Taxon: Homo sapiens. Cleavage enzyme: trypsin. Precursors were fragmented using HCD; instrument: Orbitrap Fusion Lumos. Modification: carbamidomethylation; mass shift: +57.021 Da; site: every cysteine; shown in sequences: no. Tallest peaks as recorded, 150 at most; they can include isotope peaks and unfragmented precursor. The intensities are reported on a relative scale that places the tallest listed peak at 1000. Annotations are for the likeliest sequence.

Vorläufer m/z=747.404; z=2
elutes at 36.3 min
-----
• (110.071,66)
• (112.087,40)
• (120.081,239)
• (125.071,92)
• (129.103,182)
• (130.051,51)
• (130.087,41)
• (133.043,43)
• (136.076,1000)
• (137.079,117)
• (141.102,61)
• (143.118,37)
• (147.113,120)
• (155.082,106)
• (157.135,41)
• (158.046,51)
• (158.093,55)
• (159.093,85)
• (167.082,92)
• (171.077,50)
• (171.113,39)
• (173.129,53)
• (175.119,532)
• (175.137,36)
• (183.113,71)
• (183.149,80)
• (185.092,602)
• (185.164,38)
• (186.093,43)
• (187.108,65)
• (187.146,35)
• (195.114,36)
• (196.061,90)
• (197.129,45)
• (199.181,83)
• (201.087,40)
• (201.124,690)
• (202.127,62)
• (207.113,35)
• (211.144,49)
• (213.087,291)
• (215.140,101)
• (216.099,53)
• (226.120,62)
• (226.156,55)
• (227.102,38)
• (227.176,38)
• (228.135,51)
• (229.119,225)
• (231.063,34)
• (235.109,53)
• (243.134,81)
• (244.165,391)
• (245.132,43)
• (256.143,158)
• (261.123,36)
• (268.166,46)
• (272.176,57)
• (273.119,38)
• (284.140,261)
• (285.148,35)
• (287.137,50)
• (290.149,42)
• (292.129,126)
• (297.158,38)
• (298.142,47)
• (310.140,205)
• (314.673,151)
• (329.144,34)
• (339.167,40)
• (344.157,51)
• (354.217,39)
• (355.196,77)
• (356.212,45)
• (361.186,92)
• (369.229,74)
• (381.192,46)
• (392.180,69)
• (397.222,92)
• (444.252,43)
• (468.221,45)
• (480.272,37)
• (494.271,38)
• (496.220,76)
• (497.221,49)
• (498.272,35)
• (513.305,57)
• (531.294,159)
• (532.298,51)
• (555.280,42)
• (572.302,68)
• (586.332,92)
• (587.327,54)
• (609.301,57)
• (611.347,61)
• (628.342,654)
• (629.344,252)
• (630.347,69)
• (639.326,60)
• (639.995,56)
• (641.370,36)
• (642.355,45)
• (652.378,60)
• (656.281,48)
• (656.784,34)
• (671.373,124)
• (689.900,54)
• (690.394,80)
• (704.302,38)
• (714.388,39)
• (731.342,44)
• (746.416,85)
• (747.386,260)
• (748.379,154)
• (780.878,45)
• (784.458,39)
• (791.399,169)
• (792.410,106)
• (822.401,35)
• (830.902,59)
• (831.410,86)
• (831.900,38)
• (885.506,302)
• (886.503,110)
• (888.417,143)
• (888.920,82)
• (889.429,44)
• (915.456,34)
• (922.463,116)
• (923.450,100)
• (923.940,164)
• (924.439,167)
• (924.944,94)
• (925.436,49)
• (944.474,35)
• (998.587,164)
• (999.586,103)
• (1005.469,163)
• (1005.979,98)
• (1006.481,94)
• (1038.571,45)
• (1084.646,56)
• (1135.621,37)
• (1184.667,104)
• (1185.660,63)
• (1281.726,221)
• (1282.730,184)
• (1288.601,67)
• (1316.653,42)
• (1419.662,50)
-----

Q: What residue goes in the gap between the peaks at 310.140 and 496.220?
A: For a gap of 186.080, the match is tryptophan (W), with residue mass 186.079.

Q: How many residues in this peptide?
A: Its length is 13 residues.

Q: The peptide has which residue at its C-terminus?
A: Lysine, symbol K.

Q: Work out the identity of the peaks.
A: 185.092 a2, 244.165 y2, 885.506 y8, 213.087 b2, 1281.726 y11, 310.140 b3, 1282.730 y11 13C, 129.103 y1-H2O, 998.587 y9, 292.129 b3-H2O, 671.373 y6, 147.113 y1, 886.503 y8 13C, 1184.667 y10, 999.586 y9 13C, 397.222 internal-PWI, 159.093 Imm-W, 355.196 y3-H2O, 496.220 b4, 572.302 y5, 1185.660 y10 13C, 609.301 b5, 226.156 y2-H2O, 497.221 b4 13C, 298.142 internal-AEP, 381.192 internal-PPW, 555.280 y5-NH3, 130.087 y1-NH3, 784.458 y7, 641.370 y11^2, 498.272 internal-PWIT, 329.144 internal-QAE

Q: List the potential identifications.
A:
- DPPWITLVQAEPK: very strong, 99%

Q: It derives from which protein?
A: MICAL-like protein 1 (MICALL1, Q8N3F8), residues 368 to 380.

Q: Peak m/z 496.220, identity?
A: The peak at m/z 496.220 is b4: the first 4 residues (DPPW), charge 1+.

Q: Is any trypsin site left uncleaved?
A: No, none.

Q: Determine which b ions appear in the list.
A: b2, b3, b4 and b5.